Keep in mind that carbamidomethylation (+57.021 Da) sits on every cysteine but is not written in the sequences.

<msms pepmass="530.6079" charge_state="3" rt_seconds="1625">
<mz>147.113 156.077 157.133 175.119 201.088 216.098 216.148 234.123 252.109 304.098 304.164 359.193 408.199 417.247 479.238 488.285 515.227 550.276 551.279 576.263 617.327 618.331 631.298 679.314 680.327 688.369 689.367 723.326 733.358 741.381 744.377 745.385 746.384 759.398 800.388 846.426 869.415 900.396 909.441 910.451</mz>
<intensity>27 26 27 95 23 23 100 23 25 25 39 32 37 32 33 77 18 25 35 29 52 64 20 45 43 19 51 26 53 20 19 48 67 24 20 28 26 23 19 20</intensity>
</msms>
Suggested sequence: LHHNEIIPSEAMAK (0.90)
Molecular formula: C69H112N20O21S | Calculated mass: 1588.8032 Da | Precursor error: -0.8 ppm | Protein's organism: Bos taurus | Neutral mass: 1588.802 Da | Stretches of unproven order: L1-E5, P8-A13
What each peak is: y1 = 147.113, b5 = 631.298, y7 = 733.358, b6 = 744.377, y8 = 846.426

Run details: The sample derives from Bos taurus. Sample details: material: anterior pituitary; time: 21 weeks of age. Proteins were digested with trypsin. Run on Q Exactive HF, fragmented with HCD.